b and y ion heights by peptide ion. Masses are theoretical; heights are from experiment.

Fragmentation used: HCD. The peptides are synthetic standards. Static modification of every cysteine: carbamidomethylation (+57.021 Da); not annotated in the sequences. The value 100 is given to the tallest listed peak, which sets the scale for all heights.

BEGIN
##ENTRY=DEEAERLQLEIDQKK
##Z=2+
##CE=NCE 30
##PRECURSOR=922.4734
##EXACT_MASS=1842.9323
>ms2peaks
147.113,37 y1+
245.077,15 b2+
275.208,72 y2+
374.119,17 b3+
403.266,87 y3+
445.157,10 b4+
486.225,15 b8++
518.293,50 y4+
542.767,18 b9++
607.288,16 b10++
631.377,34 y5+
635.878,17 y10++
730.300,18 b6+
735.917,32 y12++
760.420,19 y6+
800.439,36 y13++
843.384,19 b7+
849.421,11 b14++
864.960,100 y14++
873.504,13 y7+
971.443,52 b8+
1001.563,7 y8+
1084.527,40 b9+
1114.647,7 y9+
1213.570,89 b10+
1326.654,47 b11+
1441.681,100 b12+
1569.739,18 b13+
END

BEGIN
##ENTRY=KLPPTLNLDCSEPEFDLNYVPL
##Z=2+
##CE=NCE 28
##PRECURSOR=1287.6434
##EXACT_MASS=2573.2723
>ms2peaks
229.155,100 y2+
242.186,12 b2+
328.223,12 y3+
537.340,4 b5+
650.424,5 b6+
733.371,5 b13++
797.893,6 b14++
871.427,9 b15++
877.551,5 b8+
928.940,23 b16++
985.482,18 b17++
992.578,6 b9+
1042.504,30 b18++
1124.036,89 b19++
1173.570,37 b20++
1239.640,4 b11+
1368.683,23 b12+
END

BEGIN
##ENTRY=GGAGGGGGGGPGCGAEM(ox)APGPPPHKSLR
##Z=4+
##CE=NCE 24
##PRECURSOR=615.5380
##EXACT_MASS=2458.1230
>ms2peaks
175.119,1 y1+
186.087,3 b3+
243.109,4 b4+
300.130,4 b5+
357.152,3 b6+
362.545,18 y10+++
386.224,2 y11+++
414.173,2 b7+
417.751,1 y7++
435.236,4 y12+++
466.277,6 y8++
471.195,2 b8+
478.250,6 y13+++
494.788,5 y9++
501.929,3 y14+++
520.937,6 y15+++
528.216,2 b9+
543.314,100 y10++
574.280,5 y16+++
578.833,20 y11++
585.238,7 b10+
625.638,11 y18+++
644.645,5 y19+++
652.351,23 y12++
663.652,2 y20+++
682.660,3 y21+++
701.667,3 y22+++
716.872,20 y13++
720.674,5 y23+++
739.312,3 b12+
739.681,5 y24+++
752.390,6 y14++
758.688,7 y25+++
780.901,19 y15++
860.917,2 y16++
889.427,2 y17++
899.342,4 b13+
937.954,1 y18++
956.364,5 b14+
1027.401,4 b15+
1156.444,3 b16+
1374.516,1 b18+
END

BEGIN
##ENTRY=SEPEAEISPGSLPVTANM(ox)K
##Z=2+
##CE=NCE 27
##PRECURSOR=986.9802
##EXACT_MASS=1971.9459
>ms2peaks
147.113,4 y1+
294.148,6 y2+
408.191,17 y3+
443.177,4 b4+
479.228,14 y4+
514.214,32 b5+
580.276,35 y5+
643.257,11 b6+
756.341,21 b7+
776.397,86 y7+
843.373,22 b8+
889.481,11 y8+
976.513,6 y9+
1033.535,8 y10+
1130.587,100 y11+
1197.563,9 b12+
1217.620,53 y12+
1330.703,5 y13+
END

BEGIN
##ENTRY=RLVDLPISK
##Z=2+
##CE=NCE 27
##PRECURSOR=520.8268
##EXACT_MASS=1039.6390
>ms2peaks
147.113,27 y1+
234.145,100 y2+
270.192,1 b2+
299.190,4 b5++
347.229,2 y3+
347.716,32 b6++
369.261,2 b3+
404.258,3 b7++
444.282,17 y4+
447.774,6 b8++
484.288,60 b4+
557.366,34 y5+
597.372,32 b5+
672.393,1 y6+
694.425,1 b6+
807.509,35 b7+
884.545,1 y8+
894.541,15 b8+
END

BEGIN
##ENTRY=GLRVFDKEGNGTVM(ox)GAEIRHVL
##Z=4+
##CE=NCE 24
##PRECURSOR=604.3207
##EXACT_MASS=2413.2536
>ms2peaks
132.102,22 y1+
171.113,3 b2+
231.170,16 y2+
319.211,10 y5++
327.214,4 b3+
383.732,3 y6++
447.761,5 y8++
473.261,18 b8++
501.772,7 b9++
507.589,7 b14+++
521.279,6 y9++
524.330,5 y4+
526.596,8 b15+++
558.793,4 b10++
570.813,5 y10++
573.351,5 b5+
576.302,39 y16+++
621.337,4 y11++
637.414,12 y5+
637.828,9 b12++
649.848,11 y12++
683.018,8 b19+++
687.362,20 b13++
688.378,21 b6+
728.704,100 b20+++
735.380,25 y14++
760.880,4 b14++
761.727,18 b21+++
766.457,19 y6+
789.391,13 b15++
799.901,10 y15++
816.473,8 b7+
889.431,7 b17++
894.516,10 y8+
END

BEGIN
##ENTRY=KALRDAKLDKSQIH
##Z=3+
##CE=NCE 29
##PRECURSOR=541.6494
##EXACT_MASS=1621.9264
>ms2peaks
156.077,100 y1+
200.139,4 b2+
269.161,10 y2+
292.679,1 b5++
306.677,6 y5++
313.223,1 b3+
328.198,1 b6++
364.190,6 y6++
392.245,19 b7++
397.219,2 y3+
420.732,18 y7++
448.787,24 b8++
469.325,1 b4+
484.251,18 y4+
484.780,4 y8++
506.301,26 b9++
520.298,42 y9++
570.348,18 b10++
584.352,38 b5+
612.346,18 y5+
613.864,6 b11++
655.389,9 b6+
677.894,23 b12++
712.404,8 y12++
727.373,23 y6+
734.436,70 b13++
747.923,21 y13++
783.484,16 b7+
840.457,10 y7+
896.568,4 b8+
1011.595,6 b9+
1039.589,1 y9+
END

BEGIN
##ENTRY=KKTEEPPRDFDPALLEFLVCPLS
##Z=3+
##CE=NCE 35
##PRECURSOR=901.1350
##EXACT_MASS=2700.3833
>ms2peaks
129.102,13 b2++
219.134,16 y2+
257.197,8 b2+
316.187,100 y3+
476.217,49 y4+
487.287,3 b4+
575.286,1 y5+
616.330,13 b5+
672.333,17 b11++
713.383,1 b6+
720.859,2 b12++
756.378,32 b13++
812.920,70 b14++
869.462,42 b15++
933.983,95 b16++
1007.518,62 b17++
1064.060,34 b18++
1081.564,2 b9+
1113.594,20 b19++
1193.609,8 b20++
1343.659,13 b11+
END